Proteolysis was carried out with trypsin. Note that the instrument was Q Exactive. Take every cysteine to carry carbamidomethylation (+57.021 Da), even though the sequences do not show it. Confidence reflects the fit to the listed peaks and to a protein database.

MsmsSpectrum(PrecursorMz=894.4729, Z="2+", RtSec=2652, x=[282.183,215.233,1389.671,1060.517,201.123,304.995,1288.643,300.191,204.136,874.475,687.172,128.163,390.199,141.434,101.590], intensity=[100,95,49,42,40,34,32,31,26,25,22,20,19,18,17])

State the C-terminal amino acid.
Lysine (K).

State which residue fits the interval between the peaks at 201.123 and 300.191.
A residue mass of 99.068, that of valine (V), matches the observed gap of 99.068.

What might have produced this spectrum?
LSVVTEVADIQDKGEGK
Chance of being right: 0.99

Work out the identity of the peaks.
b2+ = 201.123, y2+ = 204.136, b3-H2O+ = 282.183, b3+ = 300.191, y4+ = 390.199, y8+ = 874.475, y10+ = 1060.517, y12+ = 1288.643, y13+ = 1389.671

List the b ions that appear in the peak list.
b2 and b3.

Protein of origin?
3-hydroxyacyl-thioester dehydratase Y (htdY, I6YBZ8), residues 97 to 113.

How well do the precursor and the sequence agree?
Error 0.0 ppm vs. calculated m/z 894.4729.

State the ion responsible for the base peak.
The peak at m/z 282.183 comes from b3-H2O+, that is, the first 3 residues (LSV), charge 1+ after loss of water.